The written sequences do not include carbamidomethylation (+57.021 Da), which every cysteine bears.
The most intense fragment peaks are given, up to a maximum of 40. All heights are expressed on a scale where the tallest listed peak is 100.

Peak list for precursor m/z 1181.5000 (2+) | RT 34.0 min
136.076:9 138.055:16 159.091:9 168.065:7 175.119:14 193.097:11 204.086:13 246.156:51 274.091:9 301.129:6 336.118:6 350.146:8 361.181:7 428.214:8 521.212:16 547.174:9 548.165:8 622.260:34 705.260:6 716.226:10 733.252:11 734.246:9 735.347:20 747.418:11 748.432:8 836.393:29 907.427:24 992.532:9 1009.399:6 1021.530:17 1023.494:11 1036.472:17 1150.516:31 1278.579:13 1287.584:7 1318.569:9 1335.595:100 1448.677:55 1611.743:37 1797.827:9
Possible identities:
- GYDN(deam)NWYLGQNEATLTCDAR (0.65)
- GYDNN(deam)WYLGQNEATLTCDAR (0.20)
From protein: Poliovirus receptor (PVR, P15151) | Location: 250-269 | Species: Homo sapiens | Neutral mass: 2360.985 Da
Fragment annotation, taking the likeliest candidate:
- y1, 175.119
- y2, 246.156
- y3, 361.181
- y4, 521.212
- y5, 622.260
- y6, 735.347
- y7, 836.393
- y8, 907.427
- y9, 1036.472
- y10, 1150.516
- y11, 1278.579
- y12, 1335.595
- y13, 1448.677
- y14, 1611.743
- y15, 1797.827
- b3, 336.118
- y12-17, 1318.569
- b5-18, 547.174
- b5-17, 548.165
- b6-18, 733.252
- b6-17, 734.246
- b8-18, 1009.399
- a2, 193.097
- internal-NW, 301.129
- imm Y, 136.076
- imm W, 159.091

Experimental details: Organism(s): Homo sapiens. The sample: material: urine; clinical group: healthy; extract: protein fraction (ultrafiltration retentate, digested); fraction: fraction 3-5; method: LC-MS/MS, Q Exactive. Fragmented by HCD.